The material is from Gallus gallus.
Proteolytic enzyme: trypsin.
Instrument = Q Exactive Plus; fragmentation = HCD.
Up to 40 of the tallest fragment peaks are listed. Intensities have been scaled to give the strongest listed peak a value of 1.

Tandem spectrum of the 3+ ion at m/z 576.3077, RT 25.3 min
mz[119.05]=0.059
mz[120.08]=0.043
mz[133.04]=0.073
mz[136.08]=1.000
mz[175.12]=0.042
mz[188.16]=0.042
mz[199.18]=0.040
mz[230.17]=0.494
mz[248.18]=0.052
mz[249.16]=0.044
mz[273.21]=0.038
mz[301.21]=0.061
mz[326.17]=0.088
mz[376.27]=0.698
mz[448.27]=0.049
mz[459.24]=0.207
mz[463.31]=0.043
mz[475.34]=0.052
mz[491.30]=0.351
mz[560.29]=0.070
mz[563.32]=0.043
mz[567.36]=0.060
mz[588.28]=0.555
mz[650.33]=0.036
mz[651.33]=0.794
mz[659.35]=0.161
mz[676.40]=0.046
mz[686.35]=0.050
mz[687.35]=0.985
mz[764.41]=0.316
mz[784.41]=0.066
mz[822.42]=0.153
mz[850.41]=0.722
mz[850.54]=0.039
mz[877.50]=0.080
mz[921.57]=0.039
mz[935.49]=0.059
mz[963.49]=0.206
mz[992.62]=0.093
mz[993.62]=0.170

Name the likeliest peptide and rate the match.
[+229.1629]-GGDEVYLLC[+57.0215]DK[+229.1629] 0.99

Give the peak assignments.
376.27 (y1), 491.30 (y2), 651.33 (y3), 326.17 (y3²⁺), 764.41 (y4), 877.50 (y5), 459.24 (b3), 588.28 (b4), 687.35 (b5), 850.41 (b6), 963.49 (b7), 560.29 (a4), 659.35 (a5), 822.42 (a6), 935.49 (a7), 133.04 (immonium C(cam)), 136.08 (immonium Y), 230.17 (whole tag)

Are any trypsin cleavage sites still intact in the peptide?
No site was missed.

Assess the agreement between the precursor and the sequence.
The mass error is 0.0 ppm, as the calculated m/z is 576.3077.